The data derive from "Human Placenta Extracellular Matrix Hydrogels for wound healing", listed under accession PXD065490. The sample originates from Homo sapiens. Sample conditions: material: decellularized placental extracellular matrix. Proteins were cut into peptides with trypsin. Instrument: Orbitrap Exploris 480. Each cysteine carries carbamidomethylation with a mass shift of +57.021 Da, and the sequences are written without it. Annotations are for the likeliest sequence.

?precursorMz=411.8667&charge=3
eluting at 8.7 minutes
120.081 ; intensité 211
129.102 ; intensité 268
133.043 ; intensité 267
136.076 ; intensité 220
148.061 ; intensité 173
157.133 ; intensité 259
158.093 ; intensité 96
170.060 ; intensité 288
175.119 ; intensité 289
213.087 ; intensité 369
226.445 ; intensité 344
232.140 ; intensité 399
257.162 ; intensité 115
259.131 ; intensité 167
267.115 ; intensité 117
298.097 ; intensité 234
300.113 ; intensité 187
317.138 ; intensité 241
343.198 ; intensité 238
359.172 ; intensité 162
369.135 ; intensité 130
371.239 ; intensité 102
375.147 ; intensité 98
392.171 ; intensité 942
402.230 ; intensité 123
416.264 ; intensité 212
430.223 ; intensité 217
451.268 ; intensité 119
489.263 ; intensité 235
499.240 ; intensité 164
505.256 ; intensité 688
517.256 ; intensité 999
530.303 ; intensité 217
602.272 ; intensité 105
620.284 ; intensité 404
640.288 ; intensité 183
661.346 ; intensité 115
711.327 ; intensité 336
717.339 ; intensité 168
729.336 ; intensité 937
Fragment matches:
- 175.119: y1
- 232.140: y2
- 392.171: y3
- 505.256: y4
- 620.284: y5
- 717.339: y6
- 359.172: y6++
- 317.138: b2
- 430.223: b3
- 517.256: b4
- 259.131: b4++
- 729.336: b6
- 158.093: y1-NH3
- 375.147: y3-NH3
- 602.272: y5-H2O
- 300.113: b2-NH3
- 499.240: b4-H2O
- 711.327: b6-H2O
- 133.043: a1
- 402.230: a3
- 489.263: a4
- 213.087: internal-PD
Leading candidate: CRISPDLCGR (almost certain)
Mods: only the fixed ones; Molecular formula: C48H84N18O16S2; Calculated mass: 1232.5754 Da; Bonds covered: 8 of 9; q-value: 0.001; Organism: Homo sapiens; Measured neutral mass: 1232.578 Da; Residues whose order the peaks leave open: C1-R2